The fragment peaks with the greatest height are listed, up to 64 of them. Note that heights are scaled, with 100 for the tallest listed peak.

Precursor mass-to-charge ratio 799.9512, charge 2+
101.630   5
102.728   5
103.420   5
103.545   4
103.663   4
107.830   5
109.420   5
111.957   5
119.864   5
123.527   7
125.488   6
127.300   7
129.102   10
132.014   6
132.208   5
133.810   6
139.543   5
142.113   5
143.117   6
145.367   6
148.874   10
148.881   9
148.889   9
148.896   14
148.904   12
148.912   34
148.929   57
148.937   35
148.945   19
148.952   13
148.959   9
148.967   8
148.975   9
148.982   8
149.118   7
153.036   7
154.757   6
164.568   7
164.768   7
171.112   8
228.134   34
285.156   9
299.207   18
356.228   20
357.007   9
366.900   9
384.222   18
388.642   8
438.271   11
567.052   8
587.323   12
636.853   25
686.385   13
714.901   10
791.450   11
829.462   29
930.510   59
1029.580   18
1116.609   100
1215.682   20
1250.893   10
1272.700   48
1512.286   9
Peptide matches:
* VAGVGVSVTGK[Carbamidomethyl]LNANR, 0.75
* another sequence or form, 0.25
Observed mass: 1597.888 Da
Peak annotations: a2 at 143.12 | b2 at 171.11 | b3 at 228.13 | int AGVG at 285.16 | int K[Carbamidomethyl]L at 299.21 | a5 at 356.23 | b5 at 384.22 | y5 at 587.32 | y12++ at 636.85 | y13++ at 686.39 | y14++ at 714.90 | y7 at 829.46 | y8 at 930.51 | y9 at 1029.58 | y10 at 1116.61 | y11 at 1215.68 | y12 at 1272.70

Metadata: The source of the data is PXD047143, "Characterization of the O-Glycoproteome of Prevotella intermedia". The material is from Prevotella intermedia ATCC 25611 = DSM 20706. Proteins were proteolysed with trypsin. Which instrument? Orbitrap Fusion Lumos.